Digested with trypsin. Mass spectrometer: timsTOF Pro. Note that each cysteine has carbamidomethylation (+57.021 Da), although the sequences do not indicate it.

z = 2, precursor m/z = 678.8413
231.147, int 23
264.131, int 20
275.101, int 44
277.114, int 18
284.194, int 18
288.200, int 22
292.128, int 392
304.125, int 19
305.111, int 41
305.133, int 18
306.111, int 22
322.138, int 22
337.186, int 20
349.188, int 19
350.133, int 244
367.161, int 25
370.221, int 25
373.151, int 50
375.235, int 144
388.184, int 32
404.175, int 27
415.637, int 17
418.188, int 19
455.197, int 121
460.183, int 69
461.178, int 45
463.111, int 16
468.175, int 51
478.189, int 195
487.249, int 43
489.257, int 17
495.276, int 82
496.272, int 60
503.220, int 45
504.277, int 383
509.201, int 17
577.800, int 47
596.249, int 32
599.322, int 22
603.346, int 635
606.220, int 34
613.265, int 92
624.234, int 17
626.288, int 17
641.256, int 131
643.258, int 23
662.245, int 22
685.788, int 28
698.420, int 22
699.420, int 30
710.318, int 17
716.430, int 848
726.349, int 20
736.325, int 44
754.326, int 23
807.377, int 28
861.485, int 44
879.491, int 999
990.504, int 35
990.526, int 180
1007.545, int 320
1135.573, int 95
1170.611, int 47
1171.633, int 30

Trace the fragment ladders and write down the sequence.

Neutral mass 1355.668 Da (precursor m/z 678.8413, 2+).

y series, C-terminal residue first, counted from water plus a proton (19.018):
y2 288.200: +269.182 = perhaps L/I + R (order unknown)
y3 375.235: +87.035 = S
y4 504.277: +129.042 = E
y5 603.346: +99.069 = V
y6 716.430: +113.084 = L/I
y7 879.491: +163.061 = Y
y8 1007.545: +128.054 = Q
y9 1170.611: +163.066 = Y
From: last y ion; to: whole peptide (MH+); difference: 186.06 = perhaps W, or A + D, or E + G (order unknown)

The b ladder begins at 1.007 (a proton) and is read from the N-terminus:
b 350.133: +349.126 = perhaps W + Y (order unknown)
b 478.189: +128.056 = Q
b 641.256: +163.067 = Y
b 754.326: +113.070 = L/I

Partial sequence: {186.06}YQYLVES{269.182}. Leu and Ile weigh the same, so both are written L.

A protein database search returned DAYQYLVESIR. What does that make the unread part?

The gap of 186.06 is DA, calculated 186.064.
The gap of 269.182 is IR, calculated 269.185.
Calculated mass 1355.672 Da; observed 1355.668 Da.

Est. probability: 0.99
Labelled peaks: 264.131 (internal YQ-CO); 288.200 (y2); 292.128 (internal YQ); 322.138 (a3); 350.133 (b3); 375.235 (y3); 460.183 (b4-H2O); 478.189 (b4); 487.249 (y4-NH3); 495.276 (y8-H2O++); 504.277 (y4); 603.346 (y5); 624.234 (b5-NH3); 641.256 (b5); 698.420 (y6-H2O); 716.430 (y6); 736.325 (b6-H2O); 754.326 (b6); 861.485 (y7-H2O); 879.491 (y7); 990.526 (y8-NH3); 1007.545 (y8); 1170.611 (y9)